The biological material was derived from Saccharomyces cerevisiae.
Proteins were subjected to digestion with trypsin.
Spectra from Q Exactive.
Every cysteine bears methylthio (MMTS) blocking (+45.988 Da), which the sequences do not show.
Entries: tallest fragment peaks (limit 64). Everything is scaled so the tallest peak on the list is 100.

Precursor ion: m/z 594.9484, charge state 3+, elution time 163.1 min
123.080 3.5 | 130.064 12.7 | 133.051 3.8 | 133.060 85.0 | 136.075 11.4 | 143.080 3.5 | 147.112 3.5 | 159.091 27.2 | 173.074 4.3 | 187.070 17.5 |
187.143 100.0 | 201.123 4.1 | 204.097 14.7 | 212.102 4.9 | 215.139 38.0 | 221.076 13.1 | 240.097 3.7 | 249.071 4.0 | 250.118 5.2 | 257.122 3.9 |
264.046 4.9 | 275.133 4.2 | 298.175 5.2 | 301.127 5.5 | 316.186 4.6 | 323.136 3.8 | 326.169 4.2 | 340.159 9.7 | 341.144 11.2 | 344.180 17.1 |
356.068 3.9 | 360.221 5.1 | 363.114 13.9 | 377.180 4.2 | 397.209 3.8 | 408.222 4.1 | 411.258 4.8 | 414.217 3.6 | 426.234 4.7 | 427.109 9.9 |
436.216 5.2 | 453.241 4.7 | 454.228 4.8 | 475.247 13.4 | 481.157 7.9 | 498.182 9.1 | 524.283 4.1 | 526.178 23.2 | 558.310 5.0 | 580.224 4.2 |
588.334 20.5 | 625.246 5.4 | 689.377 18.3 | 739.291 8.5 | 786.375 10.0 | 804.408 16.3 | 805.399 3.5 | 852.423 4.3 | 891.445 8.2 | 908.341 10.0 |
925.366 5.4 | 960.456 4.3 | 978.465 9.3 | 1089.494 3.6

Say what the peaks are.
y1 133.06; imm Y 136.08; imm W 159.09; y2-NH3 187.07; y2 204.10; a2 221.08; b2 249.07; y3-H2O 257.12; y3 275.13; b3 363.11; internal NYV 377.18; internal CNY 427.11; a4 498.18; b4 526.18; b5 625.25; b6 739.29; b7-NH3 908.34; b7 925.37

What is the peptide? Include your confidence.
VCNYVNWIQQTIAAN, 99%

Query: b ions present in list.
b2, b3, b4, b5, b6 and b7.